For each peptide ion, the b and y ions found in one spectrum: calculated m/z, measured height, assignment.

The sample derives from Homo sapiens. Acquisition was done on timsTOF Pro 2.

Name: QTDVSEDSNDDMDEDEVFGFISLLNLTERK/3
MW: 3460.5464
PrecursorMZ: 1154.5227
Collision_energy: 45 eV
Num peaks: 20
345.140 60 b3
432.257 95 y3
444.209 57 b4
531.241 84 b5
537.319 91 y9^2
593.861 65 y10^2
667.396 91 y11^2
695.906 90 y12^2
769.440 79 y13^2
775.310 53 b7
818.975 8 y14^2
873.515 27 y7
1005.531 73 y17^2
1063.044 55 y18^2
1186.078 27 y20^2
1337.480 8 b12
1344.129 61 y23^2
1390.805 8 y12
1401.642 100 y24^2
1537.874 91 y13

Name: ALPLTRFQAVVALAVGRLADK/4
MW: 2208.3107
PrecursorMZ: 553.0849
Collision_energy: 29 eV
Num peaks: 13
471.790 27 y9^2
507.309 100 y10^2
556.843 61 y11^2
606.377 57 y12^2
634.380 56 b12^2
641.896 34 y13^2
659.383 20 y6
758.452 38 y7
779.459 74 y15^2
829.489 50 y8
942.573 51 y9
1013.610 63 y10
1112.679 27 y11

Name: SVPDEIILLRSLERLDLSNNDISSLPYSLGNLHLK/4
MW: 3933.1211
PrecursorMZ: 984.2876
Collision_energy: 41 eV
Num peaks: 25
399.187 28 b4
510.340 48 y4
571.322 100 y10^2
627.864 91 y11^2
681.404 29 y6
714.896 52 y13^2
794.488 9 y7
867.482 43 b8
881.520 33 y8
885.973 40 y16^2
925.523 12 b16^2
980.566 4 b9
986.510 33 y18^2
1043.052 28 y19^2
1044.584 39 y9
1136.667 19 b10
1141.636 38 y10
1197.137 33 b21^2
1253.679 54 b22^2
1297.195 23 b23^2
1299.680 38 y23^2
1340.711 30 b24^2
1397.253 28 b25^2
1399.738 23 y25^2
1527.311 36 b27^2

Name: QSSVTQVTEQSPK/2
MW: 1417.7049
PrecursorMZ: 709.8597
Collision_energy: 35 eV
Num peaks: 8
216.098 91 b2
689.346 82 y6
788.415 46 y7
831.421 50 b8
916.473 100 y8
1017.521 26 y9
1116.589 21 y10
1203.622 88 y11

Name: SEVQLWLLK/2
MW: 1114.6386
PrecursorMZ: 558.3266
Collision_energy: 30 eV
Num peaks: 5
217.082 51 b2
559.360 70 y4
672.444 60 y5
800.503 100 y6
899.571 49 y7